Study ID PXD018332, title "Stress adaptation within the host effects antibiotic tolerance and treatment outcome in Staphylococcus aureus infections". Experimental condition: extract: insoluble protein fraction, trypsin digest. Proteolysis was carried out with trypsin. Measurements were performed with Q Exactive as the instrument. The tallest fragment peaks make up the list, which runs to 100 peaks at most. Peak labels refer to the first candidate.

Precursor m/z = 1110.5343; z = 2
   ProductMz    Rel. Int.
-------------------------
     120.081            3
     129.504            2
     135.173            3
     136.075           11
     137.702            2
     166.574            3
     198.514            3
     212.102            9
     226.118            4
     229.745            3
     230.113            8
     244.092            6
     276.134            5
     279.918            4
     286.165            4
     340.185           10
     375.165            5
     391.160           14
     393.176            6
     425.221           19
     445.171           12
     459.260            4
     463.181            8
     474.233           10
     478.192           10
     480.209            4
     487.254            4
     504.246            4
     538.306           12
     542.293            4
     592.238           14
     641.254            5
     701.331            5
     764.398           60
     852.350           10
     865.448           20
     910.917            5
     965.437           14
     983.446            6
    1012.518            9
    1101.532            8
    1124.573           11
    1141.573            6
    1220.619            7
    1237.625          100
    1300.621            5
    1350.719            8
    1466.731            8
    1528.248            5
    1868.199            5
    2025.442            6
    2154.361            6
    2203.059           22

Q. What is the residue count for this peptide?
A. It has 18 residues.

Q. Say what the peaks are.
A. 425.221 [y3], 538.306 [y4], 764.398 [y6], 865.448 [y7], 1012.518 [y8], 1237.625 [y10], 1350.719 [y11], 230.113 [b2], 393.176 [b3], 480.209 [b4], 983.446 [b8], 212.102 [b2-H2O], 375.165 [b3-H2O], 463.181 [b4-NH3], 852.350 [b7-H2O], 965.437 [b8-H2O], 1101.532 [p-H2O^2], 226.118 [internal-PQ], 244.092 [internal-QD], 276.134 [internal-FQ], 340.185 [internal-PEI], 391.160 [internal-FQD], 474.233 [internal-PQFT], 478.192 [internal-SFQD], 487.254 [internal-PEIF], 504.246 [internal-FQDL], 120.081 [imm. F], 136.075 [imm. Y]

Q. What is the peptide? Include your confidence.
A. QTYSFQDLPQFTPEIFMK
ID confidence: confident

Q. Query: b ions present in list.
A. b2, b3, b4 and b8.

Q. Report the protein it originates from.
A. Peptide chain release factor 3 (prfC, Q99V72), residues 378 to 395.

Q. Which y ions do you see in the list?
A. y3, y4, y6, y7, y8, y10 and y11.

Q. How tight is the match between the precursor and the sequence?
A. The m/z calculates to 1110.5377, so the error is -3.1 ppm.